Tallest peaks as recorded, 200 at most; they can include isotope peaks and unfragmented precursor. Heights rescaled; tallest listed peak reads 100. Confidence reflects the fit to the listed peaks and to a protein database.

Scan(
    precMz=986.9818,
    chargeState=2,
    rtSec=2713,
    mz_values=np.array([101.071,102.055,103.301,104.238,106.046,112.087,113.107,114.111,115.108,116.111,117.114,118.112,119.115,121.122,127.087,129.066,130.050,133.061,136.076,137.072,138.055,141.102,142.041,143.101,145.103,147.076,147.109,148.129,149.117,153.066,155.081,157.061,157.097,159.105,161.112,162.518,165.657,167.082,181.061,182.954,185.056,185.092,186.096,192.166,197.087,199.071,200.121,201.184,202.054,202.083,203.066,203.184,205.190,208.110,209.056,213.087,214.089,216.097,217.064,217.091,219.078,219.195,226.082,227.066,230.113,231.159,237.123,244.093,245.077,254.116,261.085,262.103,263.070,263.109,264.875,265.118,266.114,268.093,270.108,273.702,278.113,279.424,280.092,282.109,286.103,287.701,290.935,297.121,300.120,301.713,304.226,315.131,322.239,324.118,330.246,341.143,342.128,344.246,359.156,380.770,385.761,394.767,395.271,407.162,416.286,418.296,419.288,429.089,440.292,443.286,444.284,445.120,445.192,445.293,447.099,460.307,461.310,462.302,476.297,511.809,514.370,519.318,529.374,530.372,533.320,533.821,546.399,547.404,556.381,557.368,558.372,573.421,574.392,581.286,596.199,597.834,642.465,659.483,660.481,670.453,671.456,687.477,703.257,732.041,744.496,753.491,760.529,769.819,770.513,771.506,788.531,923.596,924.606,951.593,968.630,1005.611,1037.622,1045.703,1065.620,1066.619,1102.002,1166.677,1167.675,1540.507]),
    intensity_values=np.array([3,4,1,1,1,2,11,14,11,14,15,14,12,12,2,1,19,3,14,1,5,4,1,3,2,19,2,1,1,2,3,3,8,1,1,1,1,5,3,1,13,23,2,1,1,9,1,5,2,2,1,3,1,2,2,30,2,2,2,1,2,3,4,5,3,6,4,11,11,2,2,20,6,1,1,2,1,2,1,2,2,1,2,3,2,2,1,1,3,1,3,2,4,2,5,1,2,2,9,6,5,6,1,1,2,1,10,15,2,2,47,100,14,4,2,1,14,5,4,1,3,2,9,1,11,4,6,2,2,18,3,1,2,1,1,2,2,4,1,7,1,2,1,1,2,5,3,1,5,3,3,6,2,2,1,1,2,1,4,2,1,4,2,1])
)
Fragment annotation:
147.076: y1
262.103: y2
359.156: y3
461.310: b1
574.392: b2
687.477: b3
788.531: b4
951.593: b5
1065.620: b6
597.834: b7(2+)
129.066: y1-H2O
130.050: y1-NH3
244.093: y2-H2O
245.077: y2-NH3
341.143: y3-H2O
342.128: y3-NH3
556.381: b2-H2O
557.368: b2-NH3
670.453: b3-NH3
770.513: b4-H2O
771.506: b4-NH3
546.399: a2
659.483: a3
760.529: a4
923.596: a5
1037.622: a6
282.109: internal-DSP-H2O
297.121: internal-NEA-H2O
300.120: internal-DSP
315.131: internal-NEA
101.071: imm. Q
102.055: imm. E
112.087: imm. R-NH3
136.076: imm. Y
113.107: tag reporter
114.111: tag reporter
115.108: tag reporter
116.111: tag reporter
117.114: tag reporter
118.112: tag reporter
119.115: tag reporter
121.122: tag reporter
263.109: y2+i
547.404: a2+i
558.372: b2-NH3+i
660.481: a3+i
671.456: b3-NH3+i
924.606: a5+i
1066.619: b6+i
Sequences that fit:
1. [iTRAQ8plex]-RIITYNEAM[Oxidation]DSPDQ	confident, 99%
PTMs: an iTRAQ 8-plex tag on the N-terminus and oxidation on M9
Formula: C76[13C]7H133N22[15N]O30S
Theoretical neutral mass: 1971.9515 Da
Cleavages seen: 10 of 13
Residues whose order the peaks leave open: A8-S11

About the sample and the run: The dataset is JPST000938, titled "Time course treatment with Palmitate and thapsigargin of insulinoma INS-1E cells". Species of origin: Rattus rattus. Sample details: material: INS-1E insulinoma cells; strain: INS-1E. The digesting enzyme was trypsin. Instrument: LTQ Orbitrap Velos, HCD.